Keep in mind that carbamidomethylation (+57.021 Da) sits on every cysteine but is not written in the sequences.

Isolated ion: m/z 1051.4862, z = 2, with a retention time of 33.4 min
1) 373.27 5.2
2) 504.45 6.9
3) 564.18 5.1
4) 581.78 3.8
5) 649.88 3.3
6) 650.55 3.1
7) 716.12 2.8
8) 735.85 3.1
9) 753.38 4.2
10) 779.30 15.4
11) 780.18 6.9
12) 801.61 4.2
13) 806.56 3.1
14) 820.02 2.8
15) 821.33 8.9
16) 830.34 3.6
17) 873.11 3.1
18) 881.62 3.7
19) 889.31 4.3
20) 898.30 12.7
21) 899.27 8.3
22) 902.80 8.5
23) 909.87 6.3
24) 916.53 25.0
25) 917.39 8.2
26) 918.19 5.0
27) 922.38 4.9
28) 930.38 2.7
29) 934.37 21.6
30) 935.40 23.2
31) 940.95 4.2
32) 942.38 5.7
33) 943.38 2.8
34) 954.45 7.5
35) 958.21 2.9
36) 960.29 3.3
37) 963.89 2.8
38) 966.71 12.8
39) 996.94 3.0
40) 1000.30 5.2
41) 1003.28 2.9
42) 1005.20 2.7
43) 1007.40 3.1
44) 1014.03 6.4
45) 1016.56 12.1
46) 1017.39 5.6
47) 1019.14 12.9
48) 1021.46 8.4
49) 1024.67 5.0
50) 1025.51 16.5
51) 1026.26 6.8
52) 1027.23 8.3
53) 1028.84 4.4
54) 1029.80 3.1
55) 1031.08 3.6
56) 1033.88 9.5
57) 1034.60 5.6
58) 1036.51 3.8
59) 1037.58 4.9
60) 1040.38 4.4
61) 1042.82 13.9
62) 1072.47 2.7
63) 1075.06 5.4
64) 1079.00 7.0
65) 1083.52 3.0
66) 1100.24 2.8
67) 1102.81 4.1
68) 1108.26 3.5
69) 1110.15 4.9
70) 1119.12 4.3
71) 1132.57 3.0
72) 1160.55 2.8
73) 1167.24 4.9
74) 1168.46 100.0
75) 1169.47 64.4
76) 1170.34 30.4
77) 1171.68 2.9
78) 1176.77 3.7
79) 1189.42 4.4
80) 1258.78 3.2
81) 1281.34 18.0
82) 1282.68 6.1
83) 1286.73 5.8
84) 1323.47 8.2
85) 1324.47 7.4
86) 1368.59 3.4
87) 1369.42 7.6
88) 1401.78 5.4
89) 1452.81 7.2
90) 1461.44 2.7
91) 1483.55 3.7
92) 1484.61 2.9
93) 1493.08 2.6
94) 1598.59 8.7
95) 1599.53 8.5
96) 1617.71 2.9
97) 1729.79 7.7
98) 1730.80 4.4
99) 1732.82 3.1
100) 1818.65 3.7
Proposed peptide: GLLGYN(+0.98)DSLPEYEYNPEK
Chance of being right: 0.90
Modified residues: deamidation on N6
Chemical formula: C95H136N20O34
Monoisotopic mass: 2100.9528 Da
Precursor error: +2.4 ppm
Intensity explained: 39%
Precursor neutral mass: 2100.958 Da
Peak assignments: 373.27 y3 | 779.30 y6 | 942.38 y7 | 1168.46 y9 | 1368.59 y11 | 1483.55 y12 | 1598.59 y13 | 1818.65 y15 | 909.87 y15++ | 966.71 y16++ | 821.33 b8 | 934.37 b9 | 1160.55 b11 | 1323.47 b12 | 1729.79 b15 | 780.18 y6 13C | 943.38 y7 13C | 1169.47 y9 13C | 1324.47 b12 13C | 1484.61 y12 13C | 1599.53 y13 13C | 1730.80 b15 13C

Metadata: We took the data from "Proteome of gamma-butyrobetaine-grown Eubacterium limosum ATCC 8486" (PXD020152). The sample originates from Eubacterium limosum. Sample conditions: strain: ATCC 8486; genome: CP019962.1; material: cells; treatment: gamma-butyrobetaine as growth substrate; dose: 50 mM; medium: defined anaerobic low salt medium. Enzymatic digestion was performed using trypsin. Run on Orbitrap Fusion. Low-resolution MS/MS; allow 0.5 m/z on fragment masses.